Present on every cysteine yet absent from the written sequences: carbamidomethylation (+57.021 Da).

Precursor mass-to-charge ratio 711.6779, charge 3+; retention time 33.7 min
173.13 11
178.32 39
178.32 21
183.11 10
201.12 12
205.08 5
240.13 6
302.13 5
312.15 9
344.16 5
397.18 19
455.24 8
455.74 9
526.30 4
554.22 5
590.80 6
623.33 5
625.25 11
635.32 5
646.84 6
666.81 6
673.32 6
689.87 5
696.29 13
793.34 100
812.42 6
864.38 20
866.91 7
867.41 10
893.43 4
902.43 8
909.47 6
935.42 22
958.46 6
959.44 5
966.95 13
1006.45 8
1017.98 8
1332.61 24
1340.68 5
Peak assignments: 173.13 a2, 183.11 b2-H2O, 201.12 b2, 240.13 int(AAP), 302.13 int(TEA), 312.15 b3-H2O, 344.16 int(ASNA), 554.22 y6, 590.80 b13-H2O(2+), 625.25 y7, 635.32 b14(2+), 673.32 b7, 696.29 y8, 793.34 y9, 864.38 y10, 866.91 y20(2+), 867.41 y20(2+) iso1, 893.43 y21-H2O(2+), 902.43 y21(2+), 935.42 y11, 966.95 y22(2+), 1006.45 y12, 1332.61 y16, 1340.68 b15
Peptide: VTEASNAKPAGTAAAPAAAAGQGE plus a sodium ion in place of a proton (+21.982 Da), site not determined (90%)

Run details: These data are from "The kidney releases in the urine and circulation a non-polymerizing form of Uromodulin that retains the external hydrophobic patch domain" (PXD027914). Sample conditions: organism: Homo sapiens; method: Orbitrap Fusion Lumos, trypsin digest, EThcD. Digest: trypsin. The data were collected using HCD fragmentation.